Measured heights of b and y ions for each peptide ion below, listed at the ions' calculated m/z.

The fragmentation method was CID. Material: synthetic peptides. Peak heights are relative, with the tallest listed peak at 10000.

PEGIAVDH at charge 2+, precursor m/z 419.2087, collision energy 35
BEGIN PEAKS
- 740.357 (2100) <y7+>;
- 682.341 (2100) <b7+>;
- 611.315 (10000) <y6+>;
- 567.314 (700) <b6+>;
- 554.293 (700) <y5+>;
- 468.245 (500) <b5+>;
- 441.209 (3701) <y4+>;
- 397.208 (2700) <b4+>;
- 370.172 (2800) <y3+>;
- 306.161 (1300) <y6++>;
- 284.124 (1000) <b3+>;
- 271.104 (1600) <y2+>;
- 227.103 (3899) <b2+>;
- 221.108 (700) <y4++>;
- 156.077 (2100) <y1+>
END PEAKS

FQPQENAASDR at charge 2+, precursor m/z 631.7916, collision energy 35
BEGIN PEAKS
- 987.449 (7700) <y9+>;
- 762.338 (300) <y7+>;
- 519.252 (100) <y5+>;
- 501.246 (100) <b4+>;
- 494.228 (10000) <y9++>;
- 448.215 (100) <y4+>;
- 377.178 (200) <y3+>;
- 276.134 (1801) <b2+>
END PEAKS

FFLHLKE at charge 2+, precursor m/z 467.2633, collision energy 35
BEGIN PEAKS
- 786.451 (3301) <y6+>;
- 658.371 (2500) <b5+>;
- 639.382 (10000) <y5+>;
- 545.287 (1200) <b4+>;
- 526.298 (3899) <y4+>;
- 408.228 (500) <b3+>;
- 393.737 (3301) <b6++>;
- 389.239 (1899) <y3+>;
- 320.195 (1000) <y5++>;
- 295.144 (4800) <b2+>;
- 276.155 (1200) <y2+>;
- 263.653 (100) <y4++>;
- 148.060 (1000) <y1+>
END PEAKS

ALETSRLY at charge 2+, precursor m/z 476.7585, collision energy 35
BEGIN PEAKS
- 771.436 (7202) <b7+>;
- 768.389 (10000) <y6+>;
- 658.352 (2100) <b6+>;
- 639.346 (6001) <y5+>;
- 538.298 (2100) <y4+>;
- 502.251 (400) <b5+>;
- 451.266 (1000) <y3+>;
- 441.240 (700) <y7++>;
- 415.219 (1200) <b4+>;
- 386.222 (1700) <b7++>;
- 384.698 (1700) <y6++>;
- 329.680 (300) <b6++>;
- 314.171 (1801) <b3+>;
- 295.165 (1600) <y2+>;
- 185.128 (4800) <b2+>;
- 182.081 (4900) <y1+>
END PEAKS

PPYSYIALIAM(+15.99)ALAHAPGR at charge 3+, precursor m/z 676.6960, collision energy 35
BEGIN PEAKS
- 1089.598 (1333) <b10+>;
- 1018.561 (3999) <b9+>;
- 1010.520 (1333) <y10+>;
- 966.014 (10000) <y18++>;
- 939.483 (1333) <y9+>;
- 927.485 (1333) <b18++>;
- 917.488 (6001) <y17++>;
- 905.477 (5332) <b8+>;
- 850.447 (6665) <b16++>;
- 835.956 (5332) <y16++>;
- 814.929 (6001) <b15++>;
- 792.448 (6001) <y8+>;
- 721.410 (3999) <y7+>;
- 710.908 (3333) <y14++>;
- 654.366 (7334) <y13++>;
- 618.848 (7334) <y12++>;
- 608.326 (8667) <y6+>;
- 562.306 (2000) <y11++>;
- 537.289 (8667) <y5+>;
- 505.764 (1333) <y10++>;
- 470.245 (1333) <y9++>;
- 445.208 (667) <b4+>;
- 400.230 (6001) <y4+>;
- 329.193 (4666) <y3+>;
- 269.148 (2000) <y5++>
END PEAKS